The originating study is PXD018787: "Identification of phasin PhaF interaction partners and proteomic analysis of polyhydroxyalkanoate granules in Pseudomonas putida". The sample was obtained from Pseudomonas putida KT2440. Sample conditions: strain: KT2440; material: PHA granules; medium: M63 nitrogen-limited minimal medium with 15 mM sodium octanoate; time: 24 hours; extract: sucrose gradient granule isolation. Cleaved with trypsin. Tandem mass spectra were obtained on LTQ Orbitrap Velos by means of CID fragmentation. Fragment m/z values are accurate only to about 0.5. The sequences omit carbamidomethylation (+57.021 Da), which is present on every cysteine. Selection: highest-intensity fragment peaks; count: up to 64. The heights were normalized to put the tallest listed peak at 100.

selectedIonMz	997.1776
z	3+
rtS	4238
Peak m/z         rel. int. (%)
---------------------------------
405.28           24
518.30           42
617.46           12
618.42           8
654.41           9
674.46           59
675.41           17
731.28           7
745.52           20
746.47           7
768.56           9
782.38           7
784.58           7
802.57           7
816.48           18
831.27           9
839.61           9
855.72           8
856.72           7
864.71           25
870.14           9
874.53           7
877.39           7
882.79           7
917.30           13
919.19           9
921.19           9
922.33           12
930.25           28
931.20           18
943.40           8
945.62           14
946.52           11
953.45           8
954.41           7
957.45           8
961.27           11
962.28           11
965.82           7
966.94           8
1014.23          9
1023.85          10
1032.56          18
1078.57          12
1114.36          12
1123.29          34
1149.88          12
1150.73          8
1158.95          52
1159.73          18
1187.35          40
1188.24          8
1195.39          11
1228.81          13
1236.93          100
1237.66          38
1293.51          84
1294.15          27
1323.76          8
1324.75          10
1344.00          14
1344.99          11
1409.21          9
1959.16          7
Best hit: AAQAQLANANEQLSYTALVSEAAGVITER [0.99]
Modifications: none
Elemental formula: C127H209N37O46
Intensity explained: 68%
Backbone bonds with an ion: 16 of 28
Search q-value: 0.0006
From protein: HlyD family secretion protein (PP_5175, Q88CK5)
Protein positions: 152-180
Organism: Pseudomonas putida
Neutral mass: 2988.511 Da
Residues whose order the peaks leave open: A1-A4, Q5-A7, E11-L13, S14-L18, E28-R29
Fragment matches:
405.28: y3
518.30: y4
617.46: y5
674.46: y6
745.52: y7
816.48: y8
945.62: y9
1032.56: y10
1324.75: y25^2
654.41: b7
768.56: b8
839.61: b9
953.45: b10
1323.76: b13
930.25: b18^2
1123.29: b22^2
1158.95: b23^2
1187.35: b24^2
1236.93: b25^2
1293.51: b26^2
1344.00: b27^2
1195.39: y23-18^2
864.71: b17-18^2
921.19: b18-18^2
1014.23: b20-18^2
1078.57: b21-18^2
1114.36: b22-18^2
1149.88: b23-18^2
675.41: y6 13C
746.47: y7 13C
946.52: y9 13C